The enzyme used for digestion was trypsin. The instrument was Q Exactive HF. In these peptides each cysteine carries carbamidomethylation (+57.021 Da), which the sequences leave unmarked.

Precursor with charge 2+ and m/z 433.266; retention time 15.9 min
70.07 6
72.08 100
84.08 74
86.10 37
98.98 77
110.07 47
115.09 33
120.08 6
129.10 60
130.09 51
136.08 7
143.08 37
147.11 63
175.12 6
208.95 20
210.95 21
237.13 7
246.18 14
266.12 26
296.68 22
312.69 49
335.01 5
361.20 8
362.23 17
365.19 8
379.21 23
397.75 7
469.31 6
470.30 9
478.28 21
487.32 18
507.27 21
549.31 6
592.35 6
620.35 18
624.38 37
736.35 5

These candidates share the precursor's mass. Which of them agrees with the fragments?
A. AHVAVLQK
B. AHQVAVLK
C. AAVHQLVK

Candidate C: AAVHQLVK.

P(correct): 99%
Peaks accounted for: 147.11 y1; 246.18 y2; 487.32 y4; 624.38 y5; 312.69 y5^2+; 362.23 y6^2+; 397.75 y7^2+; 143.08 b2; 379.21 b4; 507.27 b5; 620.35 b6; 129.10 y1-18; 130.09 y1-17; 469.31 y4-18; 470.30 y4-17; 361.20 b4-18; 115.09 a2; 592.35 a6; 237.13 internal VH; 266.12 internal HQ; 365.19 internal VHQ; 478.28 internal VHQL; 72.08 imm V; 84.08 imm K-17; 86.10 imm L/I; 110.07 imm H